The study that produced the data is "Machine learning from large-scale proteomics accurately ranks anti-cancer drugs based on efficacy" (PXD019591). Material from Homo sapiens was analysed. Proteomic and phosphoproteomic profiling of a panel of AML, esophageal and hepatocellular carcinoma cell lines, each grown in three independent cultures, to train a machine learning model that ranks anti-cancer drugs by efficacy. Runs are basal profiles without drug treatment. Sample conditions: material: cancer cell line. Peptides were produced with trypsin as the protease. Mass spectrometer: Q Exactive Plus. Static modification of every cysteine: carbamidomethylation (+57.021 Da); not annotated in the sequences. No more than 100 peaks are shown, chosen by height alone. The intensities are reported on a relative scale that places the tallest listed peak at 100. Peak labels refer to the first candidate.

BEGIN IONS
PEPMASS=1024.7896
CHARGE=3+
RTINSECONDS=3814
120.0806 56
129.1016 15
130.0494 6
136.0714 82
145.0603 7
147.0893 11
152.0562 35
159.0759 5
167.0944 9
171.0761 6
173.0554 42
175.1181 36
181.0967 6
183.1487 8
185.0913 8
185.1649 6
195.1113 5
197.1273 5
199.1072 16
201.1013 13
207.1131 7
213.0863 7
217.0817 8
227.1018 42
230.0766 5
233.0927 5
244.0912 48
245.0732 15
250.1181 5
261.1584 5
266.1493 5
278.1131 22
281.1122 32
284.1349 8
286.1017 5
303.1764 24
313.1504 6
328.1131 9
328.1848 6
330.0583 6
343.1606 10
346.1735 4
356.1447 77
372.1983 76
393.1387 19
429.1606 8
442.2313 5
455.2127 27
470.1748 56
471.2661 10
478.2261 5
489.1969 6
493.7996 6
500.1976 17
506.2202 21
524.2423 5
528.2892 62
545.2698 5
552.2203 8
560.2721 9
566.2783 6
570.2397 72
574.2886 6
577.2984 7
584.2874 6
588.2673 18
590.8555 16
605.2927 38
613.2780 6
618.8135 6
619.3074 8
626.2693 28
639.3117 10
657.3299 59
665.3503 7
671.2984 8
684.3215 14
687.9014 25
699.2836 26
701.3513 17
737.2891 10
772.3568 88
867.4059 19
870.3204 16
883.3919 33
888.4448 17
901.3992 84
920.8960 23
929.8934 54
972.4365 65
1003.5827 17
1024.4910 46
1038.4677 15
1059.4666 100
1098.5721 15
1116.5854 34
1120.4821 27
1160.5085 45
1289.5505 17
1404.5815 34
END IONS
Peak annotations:
mz,ion
175.1181,y1 +R
303.1764,y2 +Q
470.1748,y3 +S[+79.9663]
626.2693,y5 +GV
870.3204,y7 +DE
500.1976,y8^2 +E
328.1848,b3 +VLD
442.2313,b4 +N
605.2927,b5 +Y
1116.5854,b10
372.1983,y3-H3PO4
471.2661,y4-H3PO4
552.2203,y4-NH3
528.2892,y5-H3PO4
657.3299,y6-H3PO4
737.2891,y6-H2O
772.3568,y7-H3PO4
901.3992,y8-H3PO4
972.4365,y9-H3PO4
1059.4666,y10-H3PO4
1160.5085,y11-H3PO4
1289.5505,y12-H3PO4
1404.5815,y13-H3PO4
929.8934,y17-H3PO4^2
588.2673,b5-NH3
701.3513,b6-NH3
888.4448,b8-H2O
1098.5721,b10-H2O
185.1649,a2
577.2984,a5
159.0759,internal SA
185.0913,internal SP
199.1072,internal PE-CO
227.1018,internal PE
230.0766,internal DN
250.1181,internal NY-CO
278.1131,internal NY
343.1606,internal LDN
356.1447,internal PEE
393.1387,internal DNY
455.2127,internal PEEV
506.2202,internal LDNY
566.2783,internal PLPEE
570.2397,internal PEEVD
665.3503,internal PLPEEV
699.2836,internal PEEVDE
Assignment: VLDNYLTSPLPEEVDETSAEDEGVS[+79.9663]QR (prob. 0.99)
Modifications: phosphorylation on S25; Bond coverage: 10 of 26; Protein match: Chloride intracellular channel protein 1 (CLIC1, O00299); Protein positions: 139-165; Precursor neutral mass: 3071.347 Da; Order taken from the database: V1-D3, L6-L10, P11-A19, D21-E22, G23-V24